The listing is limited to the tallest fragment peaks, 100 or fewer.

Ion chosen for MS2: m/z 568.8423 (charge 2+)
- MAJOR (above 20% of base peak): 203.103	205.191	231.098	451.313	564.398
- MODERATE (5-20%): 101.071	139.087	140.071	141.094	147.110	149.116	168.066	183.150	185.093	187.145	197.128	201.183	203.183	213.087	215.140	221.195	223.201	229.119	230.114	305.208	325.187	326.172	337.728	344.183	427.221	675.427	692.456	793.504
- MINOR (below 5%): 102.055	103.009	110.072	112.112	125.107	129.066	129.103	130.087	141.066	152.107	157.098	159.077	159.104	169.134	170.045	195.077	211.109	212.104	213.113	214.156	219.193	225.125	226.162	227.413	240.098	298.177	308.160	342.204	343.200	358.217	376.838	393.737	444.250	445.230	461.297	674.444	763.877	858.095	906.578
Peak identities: y1 451.313; y2 564.398; y3 692.456; y4 793.504; y5 906.578; b2 231.098; b3 344.183; b4 445.230; y3-H2O 674.444; y3-NH3 675.427; b2-H2O 213.087; b3-H2O 326.172; b4-H2O 427.221; a2 203.103; int LT-CO 187.145; int LT-H2O 197.128; int TQ-H2O 212.104; int LT 215.140; int TQ 230.114; imm. Q 101.071; imm. E 102.055; intact tag 305.208
Possible identities: {"TELTQIK(+304.21)": "98%"}
Modifications: an iTRAQ 8-plex tag on K7
Calculated monoisotopic mass: 1135.6755 Da
Share of listed intensity explained: 61%
Neutral mass: 1135.670 Da
Residues whose order the peaks leave open: T1-E2

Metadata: The sample was prepared from Capra hircus. Enzyme: trypsin. Note that the instrument was Q Exactive HF.